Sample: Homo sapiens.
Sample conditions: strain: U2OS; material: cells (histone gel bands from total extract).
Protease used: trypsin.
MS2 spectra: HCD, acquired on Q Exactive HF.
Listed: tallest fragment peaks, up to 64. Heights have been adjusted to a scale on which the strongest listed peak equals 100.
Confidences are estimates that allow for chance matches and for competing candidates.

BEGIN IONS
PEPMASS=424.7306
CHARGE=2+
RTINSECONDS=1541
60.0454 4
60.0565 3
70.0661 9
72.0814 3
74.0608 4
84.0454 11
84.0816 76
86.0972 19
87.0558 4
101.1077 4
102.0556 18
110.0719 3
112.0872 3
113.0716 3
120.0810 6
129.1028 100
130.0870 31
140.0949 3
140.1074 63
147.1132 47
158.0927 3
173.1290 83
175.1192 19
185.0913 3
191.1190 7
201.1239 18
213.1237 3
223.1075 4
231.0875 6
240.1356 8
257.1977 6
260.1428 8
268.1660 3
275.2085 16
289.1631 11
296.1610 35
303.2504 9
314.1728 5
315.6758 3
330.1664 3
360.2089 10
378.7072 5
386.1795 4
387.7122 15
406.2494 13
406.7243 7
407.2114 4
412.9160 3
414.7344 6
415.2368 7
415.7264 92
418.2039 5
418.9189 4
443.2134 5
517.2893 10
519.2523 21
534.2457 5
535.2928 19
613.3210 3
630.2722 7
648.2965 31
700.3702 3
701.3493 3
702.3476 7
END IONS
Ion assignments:
y1+ +K: 147.1132
y2+ +K: 275.2085
y3+ +M: 406.2494
y4+ +E: 535.2928
b3+ +LEA: 314.1728
b4+ +E: 443.2134
b6+ +MK: 702.3476
y1-H2O+: 129.1028
y1-NH3+: 130.0870
y2-H2O+: 257.1977
b3-H2O+: 296.1610
p-H2O++: 415.7264
immonium E-H2O: 84.0454
immonium K-NH3: 84.0816
immonium L/I: 86.0972
immonium K: 101.1077
immonium E: 102.0556
Candidate: LEAEMKK - likely, 80%; alternatively ELAEMKK - long shot, 5%
The peaks leave doubt about the order of one residue pair.